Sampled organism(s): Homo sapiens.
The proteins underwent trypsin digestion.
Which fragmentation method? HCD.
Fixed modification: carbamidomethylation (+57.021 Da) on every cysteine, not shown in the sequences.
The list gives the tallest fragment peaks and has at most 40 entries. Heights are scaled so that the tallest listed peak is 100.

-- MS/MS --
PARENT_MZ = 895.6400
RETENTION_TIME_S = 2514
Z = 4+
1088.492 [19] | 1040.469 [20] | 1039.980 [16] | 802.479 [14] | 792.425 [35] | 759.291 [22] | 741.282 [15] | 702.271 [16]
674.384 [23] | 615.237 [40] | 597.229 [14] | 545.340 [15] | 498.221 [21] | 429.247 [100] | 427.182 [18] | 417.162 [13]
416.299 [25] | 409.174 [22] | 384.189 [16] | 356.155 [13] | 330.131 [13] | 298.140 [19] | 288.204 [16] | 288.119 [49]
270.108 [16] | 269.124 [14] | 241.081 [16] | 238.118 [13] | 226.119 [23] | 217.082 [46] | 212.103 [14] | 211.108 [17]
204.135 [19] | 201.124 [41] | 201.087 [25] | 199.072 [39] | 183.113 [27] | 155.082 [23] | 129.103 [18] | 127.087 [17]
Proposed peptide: EVSEAEPGGGSSGDSGPPEESGQEMMEEKEEIRK via the M+1 peak
How sure: 60%
Competing matches: other [40%]
Neutral mass: 3578.531 Da (M+1 peak)
What each peak is:
m/z 129.103: y1-H2O
m/z 201.124: a2
m/z 211.108: b2-H2O
m/z 212.103: int(PGG)
m/z 269.124: int(PGGG)
m/z 270.108: int(SEA-H2O)
m/z 288.119: int(SEA)
m/z 298.140: b3-H2O
m/z 330.131: int(EAE)
m/z 356.155: int(PGGGS)
m/z 416.299: y3
m/z 417.162: int(SEAE)
m/z 427.182: b4-H2O
m/z 498.221: b5-H2O
m/z 545.340: y4
m/z 674.384: y5
m/z 802.479: y6
m/z 1039.980: y17(2+)
m/z 1088.492: y18(2+)